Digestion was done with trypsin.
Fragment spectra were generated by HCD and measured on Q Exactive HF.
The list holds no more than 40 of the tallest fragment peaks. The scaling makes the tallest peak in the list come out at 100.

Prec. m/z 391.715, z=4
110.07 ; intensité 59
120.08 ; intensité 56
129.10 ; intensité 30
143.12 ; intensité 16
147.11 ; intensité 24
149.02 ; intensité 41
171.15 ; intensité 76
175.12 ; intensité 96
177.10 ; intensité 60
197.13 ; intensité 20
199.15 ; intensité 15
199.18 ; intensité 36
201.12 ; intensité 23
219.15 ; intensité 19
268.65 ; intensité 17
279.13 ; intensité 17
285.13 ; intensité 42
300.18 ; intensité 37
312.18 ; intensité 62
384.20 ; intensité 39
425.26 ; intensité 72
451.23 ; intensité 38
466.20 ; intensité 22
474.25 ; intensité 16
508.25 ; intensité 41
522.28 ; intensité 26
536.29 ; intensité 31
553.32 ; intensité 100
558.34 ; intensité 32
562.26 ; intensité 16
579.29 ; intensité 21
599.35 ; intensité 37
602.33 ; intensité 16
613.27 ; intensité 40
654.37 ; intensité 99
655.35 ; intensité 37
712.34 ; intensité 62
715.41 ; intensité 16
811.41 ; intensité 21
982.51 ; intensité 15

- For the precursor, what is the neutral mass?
  Applying (m/z − 1.00728) × 4 yields 1562.831 Da.

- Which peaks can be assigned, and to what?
  y1 +R = 175.12; y2 +H = 312.18; y3 +I = 425.26; y4 +Q = 553.32; y5 +T = 654.37; y8 +DNV = 982.51; b2 +VV = 199.15; b7 = 811.41; y4-NH3 = 536.29; y4-NH3^2 = 268.65; a2 = 171.15; internal VT = 201.12; internal FH = 285.13; internal VFH = 384.20; immonium H = 110.07; immonium F = 120.08

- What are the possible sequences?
  VVFHVDNVTQIHR
Confidence in the match: 0.99

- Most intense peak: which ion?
  m/z 553.32 corresponds to y4, i.e. the last 4 residues (QIHR), charge 1+.

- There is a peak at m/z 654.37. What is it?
  The peak at m/z 654.37 is y5: the last 5 residues (TQIHR), charge 1+.

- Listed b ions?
  b2 and b7.

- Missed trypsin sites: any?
  There are none.